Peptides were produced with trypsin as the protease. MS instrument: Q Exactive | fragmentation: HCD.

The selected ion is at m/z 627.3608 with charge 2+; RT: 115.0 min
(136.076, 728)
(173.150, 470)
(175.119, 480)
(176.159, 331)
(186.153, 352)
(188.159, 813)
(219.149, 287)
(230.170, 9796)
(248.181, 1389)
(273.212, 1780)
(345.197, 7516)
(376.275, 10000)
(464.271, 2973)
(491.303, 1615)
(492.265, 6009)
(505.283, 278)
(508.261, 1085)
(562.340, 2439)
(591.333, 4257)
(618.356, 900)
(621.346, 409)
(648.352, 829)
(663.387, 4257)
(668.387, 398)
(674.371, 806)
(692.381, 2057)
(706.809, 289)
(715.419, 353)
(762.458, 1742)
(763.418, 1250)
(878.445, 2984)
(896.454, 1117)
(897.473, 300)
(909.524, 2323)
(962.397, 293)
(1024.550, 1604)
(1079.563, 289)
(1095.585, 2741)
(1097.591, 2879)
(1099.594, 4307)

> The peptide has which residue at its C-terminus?
Residue: lysine (K).

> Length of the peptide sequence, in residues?
Residues: 7.

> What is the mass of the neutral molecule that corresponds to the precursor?
1252.707 Da [(m/z − 1.00728) × 2].

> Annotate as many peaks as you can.
| m/z | ion |
|---|---|
| 376.275 | y1 |
| 491.303 | y2 |
| 562.340 | y3 |
| 663.387 | y4 |
| 762.458 | y5 |
| 909.524 | y6 |
| 345.197 | b1 |
| 492.265 | b2 |
| 591.333 | b3 |
| 692.381 | b4 |
| 763.418 | b5 |
| 878.445 | b6 |
| 674.371 | b4-H2O |
| 464.271 | a2 |
| 618.356 | parent-H2O++ |
| 230.170 | intact tag |

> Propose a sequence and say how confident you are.
1. (tmt)-DFVTADK(tmt): 99%

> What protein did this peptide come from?
Phosphoglycerate kinase 1 (PGK1, P00558), residues 285 to 291.

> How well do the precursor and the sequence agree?
Computed m/z 627.3607, giving +0.1 ppm error.